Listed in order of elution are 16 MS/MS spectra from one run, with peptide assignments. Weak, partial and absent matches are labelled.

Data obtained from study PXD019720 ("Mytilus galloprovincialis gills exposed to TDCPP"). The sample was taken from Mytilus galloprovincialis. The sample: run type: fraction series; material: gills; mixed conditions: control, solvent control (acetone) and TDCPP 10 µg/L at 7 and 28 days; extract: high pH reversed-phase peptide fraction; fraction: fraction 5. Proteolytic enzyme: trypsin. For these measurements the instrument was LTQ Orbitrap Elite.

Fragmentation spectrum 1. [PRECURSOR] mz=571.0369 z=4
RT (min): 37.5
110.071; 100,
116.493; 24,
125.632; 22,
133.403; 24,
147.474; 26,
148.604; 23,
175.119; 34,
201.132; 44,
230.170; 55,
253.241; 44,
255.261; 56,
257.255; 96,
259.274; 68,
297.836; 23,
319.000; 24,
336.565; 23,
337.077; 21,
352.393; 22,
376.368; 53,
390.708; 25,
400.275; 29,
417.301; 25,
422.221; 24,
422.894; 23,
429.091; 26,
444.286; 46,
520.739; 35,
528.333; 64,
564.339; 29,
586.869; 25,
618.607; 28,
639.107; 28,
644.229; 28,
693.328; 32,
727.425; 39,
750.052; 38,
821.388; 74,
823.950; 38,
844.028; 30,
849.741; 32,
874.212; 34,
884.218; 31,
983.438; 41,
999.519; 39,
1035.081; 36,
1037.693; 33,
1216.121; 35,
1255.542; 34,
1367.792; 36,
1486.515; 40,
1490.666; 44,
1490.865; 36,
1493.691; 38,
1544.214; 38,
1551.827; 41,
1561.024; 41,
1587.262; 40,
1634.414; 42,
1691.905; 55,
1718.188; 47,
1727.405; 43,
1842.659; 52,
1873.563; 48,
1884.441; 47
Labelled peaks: y1 = 175.12 | y5 = 693.33 | y6 = 821.39 | b2 = 400.28 | b3 = 528.33 | b5 = 727.43 | imm H = 110.07 | tag ion = 230.17
Leading candidate: (tmt)-GLQAQQHTTEHQNEQFR
Chance of being right: 0.80

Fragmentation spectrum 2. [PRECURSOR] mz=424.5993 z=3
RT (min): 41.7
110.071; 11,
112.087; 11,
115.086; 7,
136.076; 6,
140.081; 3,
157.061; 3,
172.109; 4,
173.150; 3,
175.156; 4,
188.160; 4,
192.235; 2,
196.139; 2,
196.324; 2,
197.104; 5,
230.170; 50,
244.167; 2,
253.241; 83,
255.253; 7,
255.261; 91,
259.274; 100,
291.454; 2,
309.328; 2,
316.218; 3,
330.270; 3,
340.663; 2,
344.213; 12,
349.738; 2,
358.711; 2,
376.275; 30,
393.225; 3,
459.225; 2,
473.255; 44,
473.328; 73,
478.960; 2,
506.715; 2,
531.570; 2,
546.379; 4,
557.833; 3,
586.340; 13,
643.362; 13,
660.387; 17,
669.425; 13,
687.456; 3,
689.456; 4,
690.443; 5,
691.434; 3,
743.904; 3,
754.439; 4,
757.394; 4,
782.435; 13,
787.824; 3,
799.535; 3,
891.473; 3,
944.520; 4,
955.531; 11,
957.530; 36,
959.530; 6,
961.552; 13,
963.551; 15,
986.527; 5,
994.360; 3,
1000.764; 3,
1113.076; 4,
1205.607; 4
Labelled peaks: y1 = 376.28 | y2 = 473.33 | y5 = 799.54 | b1 = 344.21 | b2 = 473.26 | b3 = 586.34 | b4 = 643.36 | y4-NH3 = 669.43 | b5-NH3 = 782.44 | a1 = 316.22 | imm R-NH3 = 112.09 | tag ion = 230.17
Leading candidate: (tmt)-NELGRPK(tmt)
Chance of being right: 0.90
Share of listed intensity explained: 35%
Cleavages seen: 6 of 6
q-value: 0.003
Organism: Mytilus galloprovincialis

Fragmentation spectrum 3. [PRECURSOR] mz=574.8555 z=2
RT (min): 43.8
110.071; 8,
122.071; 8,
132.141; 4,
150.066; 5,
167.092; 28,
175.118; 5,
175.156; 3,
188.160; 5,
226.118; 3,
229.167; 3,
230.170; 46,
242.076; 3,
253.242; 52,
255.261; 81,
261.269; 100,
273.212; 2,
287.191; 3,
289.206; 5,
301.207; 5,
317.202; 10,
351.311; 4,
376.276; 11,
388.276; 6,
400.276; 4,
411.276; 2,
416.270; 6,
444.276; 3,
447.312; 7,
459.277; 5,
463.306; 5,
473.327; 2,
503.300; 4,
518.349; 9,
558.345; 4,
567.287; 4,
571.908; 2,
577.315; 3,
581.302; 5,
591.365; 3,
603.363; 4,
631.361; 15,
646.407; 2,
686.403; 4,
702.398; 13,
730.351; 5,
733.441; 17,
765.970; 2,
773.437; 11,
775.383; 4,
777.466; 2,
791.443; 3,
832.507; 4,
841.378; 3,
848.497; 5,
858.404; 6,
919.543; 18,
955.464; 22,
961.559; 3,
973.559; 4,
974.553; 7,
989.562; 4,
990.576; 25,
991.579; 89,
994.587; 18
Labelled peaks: y1 = 376.28 | y2 = 463.31 | y3 = 591.37 | y5 = 777.47 | y6 = 848.50 | b1 = 301.21 | b3 = 459.28 | b4 = 558.35 | b5 = 686.40 | b6 = 773.44 | a1 = 273.21 | tag ion = 230.17
Leading candidate: (tmt)-AASVQSK(tmt)
Chance of being right: 0.70

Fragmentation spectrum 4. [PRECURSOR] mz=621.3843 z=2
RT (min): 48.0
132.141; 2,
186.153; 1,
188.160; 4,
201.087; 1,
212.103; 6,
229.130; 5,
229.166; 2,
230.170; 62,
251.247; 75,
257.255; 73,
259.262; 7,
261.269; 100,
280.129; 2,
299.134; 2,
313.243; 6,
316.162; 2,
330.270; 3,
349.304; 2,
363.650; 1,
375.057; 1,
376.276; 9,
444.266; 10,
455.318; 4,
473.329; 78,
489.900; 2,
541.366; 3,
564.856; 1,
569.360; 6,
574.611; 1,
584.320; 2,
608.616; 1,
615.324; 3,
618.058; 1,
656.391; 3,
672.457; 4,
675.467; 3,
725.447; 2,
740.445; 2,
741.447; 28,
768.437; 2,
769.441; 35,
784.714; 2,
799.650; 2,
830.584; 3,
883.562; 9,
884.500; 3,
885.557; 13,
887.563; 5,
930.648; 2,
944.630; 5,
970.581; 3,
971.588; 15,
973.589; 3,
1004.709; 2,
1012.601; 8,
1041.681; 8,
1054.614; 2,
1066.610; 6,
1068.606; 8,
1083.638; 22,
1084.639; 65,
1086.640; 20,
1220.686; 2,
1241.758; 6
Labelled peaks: y1 = 376.28 | y2 = 473.33 | y3 = 830.58 | y4 = 944.63 | y5 = 1041.68 | y6 2+ = 564.86 | b2 = 201.09 | b5 = 769.44 | y2-H2O = 455.32 | b3-H2O = 280.13 | a5 = 741.45 | p = 1241.76 | tag ion = 230.17
Leading candidate: (ac)-ASPNK(tmt)PK(tmt)
Chance of being right: 0.95
Share of listed intensity explained: 32%
Cleavages seen: 6 of 6
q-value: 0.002
Organism: Mytilus galloprovincialis

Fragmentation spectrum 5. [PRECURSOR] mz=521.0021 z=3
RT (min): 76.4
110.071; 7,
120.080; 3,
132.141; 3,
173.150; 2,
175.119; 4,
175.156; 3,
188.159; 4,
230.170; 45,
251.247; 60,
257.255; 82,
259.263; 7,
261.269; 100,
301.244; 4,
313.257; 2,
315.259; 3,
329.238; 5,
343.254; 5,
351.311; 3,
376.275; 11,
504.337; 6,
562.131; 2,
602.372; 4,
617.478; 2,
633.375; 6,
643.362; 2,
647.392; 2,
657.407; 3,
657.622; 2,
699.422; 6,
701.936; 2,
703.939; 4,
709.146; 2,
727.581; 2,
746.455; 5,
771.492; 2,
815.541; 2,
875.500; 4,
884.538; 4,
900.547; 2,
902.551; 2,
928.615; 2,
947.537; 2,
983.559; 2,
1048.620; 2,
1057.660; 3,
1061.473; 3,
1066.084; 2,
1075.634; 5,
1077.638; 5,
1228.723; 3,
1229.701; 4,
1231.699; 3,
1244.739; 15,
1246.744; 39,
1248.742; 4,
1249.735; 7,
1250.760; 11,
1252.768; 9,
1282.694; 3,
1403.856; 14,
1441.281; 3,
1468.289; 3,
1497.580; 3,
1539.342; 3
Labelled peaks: y1 = 376.28 | y2 = 504.34 | y3 = 633.38 | y4 = 746.46 | y5 = 875.50 | b1 = 329.24 | b3 = 815.54 | b4 = 928.62 | b5 = 1057.66 | a1 = 301.24 | tag ion = 230.17
Leading candidate: (tmt)-VK(tmt)ELEQK(tmt)
Chance of being right: 0.85
Share of listed intensity explained: 16%
Cleavages seen: 6 of 6
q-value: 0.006

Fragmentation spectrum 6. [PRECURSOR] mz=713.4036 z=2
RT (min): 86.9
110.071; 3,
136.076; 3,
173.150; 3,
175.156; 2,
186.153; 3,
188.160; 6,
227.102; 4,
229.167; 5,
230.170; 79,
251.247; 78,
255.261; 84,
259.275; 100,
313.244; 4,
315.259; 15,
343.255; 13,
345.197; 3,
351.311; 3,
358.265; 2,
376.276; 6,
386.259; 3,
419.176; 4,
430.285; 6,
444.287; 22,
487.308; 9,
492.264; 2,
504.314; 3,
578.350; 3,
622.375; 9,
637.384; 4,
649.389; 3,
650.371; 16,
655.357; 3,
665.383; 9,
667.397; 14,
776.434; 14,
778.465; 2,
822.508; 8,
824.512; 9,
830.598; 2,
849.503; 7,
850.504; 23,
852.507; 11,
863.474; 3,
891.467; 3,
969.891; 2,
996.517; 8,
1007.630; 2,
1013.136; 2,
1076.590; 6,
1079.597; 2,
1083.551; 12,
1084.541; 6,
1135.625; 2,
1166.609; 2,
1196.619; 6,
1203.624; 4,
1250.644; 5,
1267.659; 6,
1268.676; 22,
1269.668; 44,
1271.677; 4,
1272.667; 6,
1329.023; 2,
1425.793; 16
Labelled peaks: y4 = 419.18 | y5 = 776.43 | y7 = 996.52 | y8 = 1083.55 | b1 = 343.26 | b2 = 430.29 | b3 = 487.31 | b4 = 650.37 | b5 = 1007.63 | b5 2+ = 504.31 | a1 = 315.26 | a4 = 622.38 | p = 1425.79 | imm Y = 136.08 | tag ion = 230.17
Leading candidate: (tmt)-ISGYK(tmt)PESS
Chance of being right: 0.60

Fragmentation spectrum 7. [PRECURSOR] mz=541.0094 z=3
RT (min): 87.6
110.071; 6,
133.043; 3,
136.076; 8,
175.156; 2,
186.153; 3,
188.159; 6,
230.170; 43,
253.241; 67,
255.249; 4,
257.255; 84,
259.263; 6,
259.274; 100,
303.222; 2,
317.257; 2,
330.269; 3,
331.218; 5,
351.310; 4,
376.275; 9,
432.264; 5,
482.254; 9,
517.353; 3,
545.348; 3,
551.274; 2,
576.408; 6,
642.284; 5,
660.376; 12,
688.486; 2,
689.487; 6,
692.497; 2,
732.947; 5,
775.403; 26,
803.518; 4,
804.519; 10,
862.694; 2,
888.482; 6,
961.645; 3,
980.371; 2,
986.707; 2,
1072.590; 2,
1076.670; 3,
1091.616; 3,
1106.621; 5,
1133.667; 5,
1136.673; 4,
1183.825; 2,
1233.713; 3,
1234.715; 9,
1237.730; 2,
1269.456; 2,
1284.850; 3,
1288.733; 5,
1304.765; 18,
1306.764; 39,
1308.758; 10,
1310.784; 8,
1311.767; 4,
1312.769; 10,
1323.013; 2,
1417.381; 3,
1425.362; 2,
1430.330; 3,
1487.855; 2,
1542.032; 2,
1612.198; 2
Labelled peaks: y1 = 376.28 | y4 = 961.65 | y5 = 1076.67 | b1 = 331.22 | b2 = 432.26 | b3 = 545.35 | b4 = 660.38 | b5 = 775.40 | b6 = 888.48 | a1 = 303.22 | a3 = 517.35 | tag ion = 230.17
Leading candidate: (tmt)-TTIDDIK(tmt)K(tmt)
Chance of being right: 0.90
Share of listed intensity explained: 19%
Cleavages seen: 7 of 7
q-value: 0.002

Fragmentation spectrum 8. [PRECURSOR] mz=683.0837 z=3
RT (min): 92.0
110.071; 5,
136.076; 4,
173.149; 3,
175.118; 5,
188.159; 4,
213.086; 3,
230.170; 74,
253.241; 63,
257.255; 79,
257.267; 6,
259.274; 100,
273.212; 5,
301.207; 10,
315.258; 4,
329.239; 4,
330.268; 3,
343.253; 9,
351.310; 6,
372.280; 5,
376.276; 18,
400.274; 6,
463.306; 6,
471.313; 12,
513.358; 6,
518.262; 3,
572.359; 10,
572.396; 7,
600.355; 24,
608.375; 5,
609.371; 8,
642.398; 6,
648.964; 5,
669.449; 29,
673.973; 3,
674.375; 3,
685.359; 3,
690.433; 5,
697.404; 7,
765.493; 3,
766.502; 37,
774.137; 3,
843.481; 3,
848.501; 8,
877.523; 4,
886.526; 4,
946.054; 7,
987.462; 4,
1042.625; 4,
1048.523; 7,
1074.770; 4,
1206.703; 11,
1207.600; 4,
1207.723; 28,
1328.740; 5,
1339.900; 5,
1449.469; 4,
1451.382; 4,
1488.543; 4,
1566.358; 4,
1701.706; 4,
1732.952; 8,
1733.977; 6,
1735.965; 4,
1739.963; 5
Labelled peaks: y1 = 376.28 | y2 = 463.31 | y4 = 690.43 | y6 = 848.50 | b1 = 301.21 | b2 = 400.27 | b3 = 513.36 | b4 = 642.40 | a1 = 273.21 | a2 = 372.28 | tag ion = 230.17
Leading candidate: (tmt)-AVIEAEK(tmt)SAQVSK(tmt)
Chance of being right: 0.90
Share of listed intensity explained: 20%
Cleavages seen: 8 of 12
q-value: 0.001
Organism: Mytilus galloprovincialis

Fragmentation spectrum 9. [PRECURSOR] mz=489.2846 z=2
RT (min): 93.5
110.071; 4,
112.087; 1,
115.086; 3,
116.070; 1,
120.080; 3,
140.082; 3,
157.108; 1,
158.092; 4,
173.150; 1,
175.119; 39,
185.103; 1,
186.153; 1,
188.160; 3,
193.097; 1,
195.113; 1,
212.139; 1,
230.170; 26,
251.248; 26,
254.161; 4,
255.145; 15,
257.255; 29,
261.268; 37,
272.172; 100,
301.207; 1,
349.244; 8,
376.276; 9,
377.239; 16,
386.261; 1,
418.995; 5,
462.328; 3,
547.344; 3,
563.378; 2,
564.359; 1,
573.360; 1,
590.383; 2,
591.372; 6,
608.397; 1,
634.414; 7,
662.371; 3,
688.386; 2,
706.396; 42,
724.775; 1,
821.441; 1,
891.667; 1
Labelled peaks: nothing assigned
Leading candidate: not identified

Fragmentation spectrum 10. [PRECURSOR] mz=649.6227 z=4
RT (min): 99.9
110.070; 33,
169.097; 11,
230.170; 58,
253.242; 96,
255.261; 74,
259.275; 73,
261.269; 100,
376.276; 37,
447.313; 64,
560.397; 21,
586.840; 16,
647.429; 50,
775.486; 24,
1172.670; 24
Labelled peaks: y1 = 376.28 | y2 = 447.31 | y3 = 560.40 | y4 = 647.43 | y5 = 775.49 | b6 = 1172.67 | b6 2+ = 586.84 | imm H = 110.07 | tag ion = 230.17
Leading candidate: (tmt)-LK(tmt)QNDDHPAETLQSIAK(tmt)
Chance of being right: 0.90
Share of listed intensity explained: 48%
Cleavages seen: 6 of 16
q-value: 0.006
Organism: Mytilus galloprovincialis

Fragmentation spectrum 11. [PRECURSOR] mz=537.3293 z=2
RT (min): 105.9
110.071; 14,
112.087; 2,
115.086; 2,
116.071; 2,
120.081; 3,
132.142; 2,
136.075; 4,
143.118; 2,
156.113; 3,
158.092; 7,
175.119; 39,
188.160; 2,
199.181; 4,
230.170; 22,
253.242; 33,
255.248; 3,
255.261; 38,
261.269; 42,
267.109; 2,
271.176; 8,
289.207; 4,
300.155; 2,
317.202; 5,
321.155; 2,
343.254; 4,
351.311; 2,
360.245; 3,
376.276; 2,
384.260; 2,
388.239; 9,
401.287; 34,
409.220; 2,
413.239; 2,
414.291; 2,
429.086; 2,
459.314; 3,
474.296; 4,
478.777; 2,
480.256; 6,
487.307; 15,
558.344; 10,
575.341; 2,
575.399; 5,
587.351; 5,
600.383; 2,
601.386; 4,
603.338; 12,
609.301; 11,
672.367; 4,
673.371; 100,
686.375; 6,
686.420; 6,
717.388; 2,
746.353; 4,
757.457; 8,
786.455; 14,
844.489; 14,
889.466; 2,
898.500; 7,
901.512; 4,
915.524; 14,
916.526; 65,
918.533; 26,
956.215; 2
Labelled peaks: y1 = 175.12 | y3 = 401.29 | y5 = 587.35 | y6 = 686.42 | y7 = 757.46 | b1 = 317.20 | b2 = 388.24 | b3 = 487.31 | b4 = 558.34 | b5 = 673.37 | b6 = 786.46 | y1-NH3 = 158.09 | y2-NH3 = 271.18 | y3-NH3 = 384.26 | a1 = 289.21 | a2 = 360.25 | a3 = 459.31 | internal ADI = 300.16 | internal ADIL = 413.24 | imm R-NH3 = 112.09 | tag ion = 230.17
Leading candidate: (tmt)-SAVADILR
Chance of being right: 0.95
Share of listed intensity explained: 45%
Cleavages seen: 7 of 7
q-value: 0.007
Organism: Mytilus galloprovincialis

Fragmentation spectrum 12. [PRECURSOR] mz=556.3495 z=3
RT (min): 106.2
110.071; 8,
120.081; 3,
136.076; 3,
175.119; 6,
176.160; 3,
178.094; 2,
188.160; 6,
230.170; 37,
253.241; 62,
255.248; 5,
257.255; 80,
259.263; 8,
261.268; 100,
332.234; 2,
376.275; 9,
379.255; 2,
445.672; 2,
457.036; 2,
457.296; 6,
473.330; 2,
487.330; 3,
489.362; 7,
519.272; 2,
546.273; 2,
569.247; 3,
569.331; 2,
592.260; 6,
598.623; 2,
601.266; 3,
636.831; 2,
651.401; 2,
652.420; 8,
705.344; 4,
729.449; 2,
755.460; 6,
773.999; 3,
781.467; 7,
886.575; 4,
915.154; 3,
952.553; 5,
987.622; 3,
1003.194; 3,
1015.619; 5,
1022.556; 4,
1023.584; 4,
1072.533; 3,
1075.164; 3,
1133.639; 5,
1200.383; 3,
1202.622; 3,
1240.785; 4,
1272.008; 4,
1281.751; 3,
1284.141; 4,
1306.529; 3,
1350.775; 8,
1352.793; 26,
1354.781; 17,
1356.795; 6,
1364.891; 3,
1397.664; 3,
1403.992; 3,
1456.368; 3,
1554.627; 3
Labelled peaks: y1 = 376.28 | y2 = 489.36 | y3 = 652.42 | y4 = 781.47 | y6 = 1023.58 | b4 = 886.58 | b5 = 1015.62 | a5 = 987.62 | imm Y = 136.08 | tag ion = 230.17
Leading candidate: (tmt)-GK(tmt)LEEYIK(tmt)
Chance of being right: 0.85
Share of listed intensity explained: 16%
Cleavages seen: 5 of 7
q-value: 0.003
Organism: Mytilus galloprovincialis

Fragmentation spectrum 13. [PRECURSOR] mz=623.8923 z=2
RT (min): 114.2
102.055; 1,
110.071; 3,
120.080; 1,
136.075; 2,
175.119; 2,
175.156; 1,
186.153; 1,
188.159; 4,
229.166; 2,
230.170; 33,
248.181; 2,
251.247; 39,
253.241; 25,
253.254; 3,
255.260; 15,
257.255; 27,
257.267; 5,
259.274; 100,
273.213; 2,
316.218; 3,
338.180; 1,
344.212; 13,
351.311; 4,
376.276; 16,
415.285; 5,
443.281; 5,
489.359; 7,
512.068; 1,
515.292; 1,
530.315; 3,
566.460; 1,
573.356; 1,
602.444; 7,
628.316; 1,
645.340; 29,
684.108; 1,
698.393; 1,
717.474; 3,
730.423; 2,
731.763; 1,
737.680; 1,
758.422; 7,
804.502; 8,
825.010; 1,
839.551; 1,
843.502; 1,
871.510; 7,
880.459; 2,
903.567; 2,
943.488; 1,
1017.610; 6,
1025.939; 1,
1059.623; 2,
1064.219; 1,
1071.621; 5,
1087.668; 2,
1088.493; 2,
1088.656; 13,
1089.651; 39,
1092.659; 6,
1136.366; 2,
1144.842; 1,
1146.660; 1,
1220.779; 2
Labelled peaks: y1 = 376.28 | y2 = 489.36 | y3 = 602.44 | y4 = 717.47 | y5 = 804.50 | y6 = 903.57 | b1 = 344.21 | b2 = 443.28 | b3 = 530.32 | b4 = 645.34 | b5 = 758.42 | b6 = 871.51 | b4-NH3 = 628.32 | a1 = 316.22 | a2 = 415.29 | tag ion = 230.17
Leading candidate: (tmt)-NVSDILK(tmt)
Chance of being right: 0.90
Share of listed intensity explained: 30%
Cleavages seen: 6 of 6
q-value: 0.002
Organism: Mytilus galloprovincialis

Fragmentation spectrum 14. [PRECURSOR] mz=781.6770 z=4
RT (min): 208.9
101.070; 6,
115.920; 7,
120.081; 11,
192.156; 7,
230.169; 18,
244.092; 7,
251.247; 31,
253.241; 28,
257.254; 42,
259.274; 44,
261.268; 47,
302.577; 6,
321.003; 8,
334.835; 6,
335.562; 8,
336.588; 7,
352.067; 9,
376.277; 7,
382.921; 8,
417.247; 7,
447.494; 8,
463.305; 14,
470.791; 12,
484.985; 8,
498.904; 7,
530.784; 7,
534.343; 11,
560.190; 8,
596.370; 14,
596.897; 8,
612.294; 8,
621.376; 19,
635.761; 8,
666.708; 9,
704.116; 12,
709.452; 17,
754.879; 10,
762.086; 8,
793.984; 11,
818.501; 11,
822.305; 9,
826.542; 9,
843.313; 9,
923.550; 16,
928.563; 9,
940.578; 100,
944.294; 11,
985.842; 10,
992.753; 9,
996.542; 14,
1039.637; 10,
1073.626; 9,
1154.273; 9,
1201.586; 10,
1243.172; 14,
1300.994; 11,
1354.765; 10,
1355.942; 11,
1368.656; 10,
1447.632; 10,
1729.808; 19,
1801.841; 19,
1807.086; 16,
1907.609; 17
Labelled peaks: y1 = 376.28 | y2 = 463.31 | y3 = 534.34 | y4 = 621.38 | y7 = 996.54 | b6 = 940.58 | b6 2+ = 470.79 | b7 = 1039.64 | b3-NH3 = 596.37 | b4-NH3 = 709.45 | b6-NH3 = 923.55 | b19-H2O 2+ = 1243.17 | imm Q = 101.07 | imm F = 120.08 | tag ion = 230.17
Leading candidate: (tmt)-RLNIVDVQADINEFDRDFLSASK(tmt)
Chance of being right: 0.90
Share of listed intensity explained: 32%
Cleavages seen: 7 of 22
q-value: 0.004
Organism: Mytilus galloprovincialis

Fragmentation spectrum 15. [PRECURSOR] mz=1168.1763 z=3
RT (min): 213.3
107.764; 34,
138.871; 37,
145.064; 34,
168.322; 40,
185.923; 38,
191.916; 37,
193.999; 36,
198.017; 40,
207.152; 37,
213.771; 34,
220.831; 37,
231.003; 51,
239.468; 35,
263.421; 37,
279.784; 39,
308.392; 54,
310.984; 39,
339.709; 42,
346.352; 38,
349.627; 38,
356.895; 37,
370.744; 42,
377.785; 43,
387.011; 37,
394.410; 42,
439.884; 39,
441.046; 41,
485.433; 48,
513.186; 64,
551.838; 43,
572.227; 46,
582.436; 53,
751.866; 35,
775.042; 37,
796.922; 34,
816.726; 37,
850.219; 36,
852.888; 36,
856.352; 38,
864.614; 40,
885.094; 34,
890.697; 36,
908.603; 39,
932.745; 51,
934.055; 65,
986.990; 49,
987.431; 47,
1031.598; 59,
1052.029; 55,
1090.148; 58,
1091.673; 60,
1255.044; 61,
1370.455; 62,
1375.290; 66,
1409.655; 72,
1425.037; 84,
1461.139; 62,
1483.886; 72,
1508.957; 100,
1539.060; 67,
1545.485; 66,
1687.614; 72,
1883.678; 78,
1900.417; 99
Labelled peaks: nothing assigned
Leading candidate: no peptide assigned

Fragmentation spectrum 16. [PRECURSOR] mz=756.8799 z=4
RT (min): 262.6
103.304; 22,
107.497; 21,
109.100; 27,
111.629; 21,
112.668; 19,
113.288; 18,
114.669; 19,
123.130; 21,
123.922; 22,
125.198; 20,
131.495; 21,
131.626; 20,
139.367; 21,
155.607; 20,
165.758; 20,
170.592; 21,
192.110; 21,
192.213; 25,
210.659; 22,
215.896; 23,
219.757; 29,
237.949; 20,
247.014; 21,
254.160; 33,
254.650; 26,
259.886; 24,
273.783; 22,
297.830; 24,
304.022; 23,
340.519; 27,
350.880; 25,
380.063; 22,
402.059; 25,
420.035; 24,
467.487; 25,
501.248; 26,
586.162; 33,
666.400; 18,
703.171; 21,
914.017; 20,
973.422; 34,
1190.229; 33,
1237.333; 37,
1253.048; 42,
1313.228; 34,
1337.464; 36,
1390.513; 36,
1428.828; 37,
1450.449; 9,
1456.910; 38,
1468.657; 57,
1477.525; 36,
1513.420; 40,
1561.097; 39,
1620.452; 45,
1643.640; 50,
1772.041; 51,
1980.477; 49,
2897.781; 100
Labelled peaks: nothing assigned
Leading candidate: no reliable match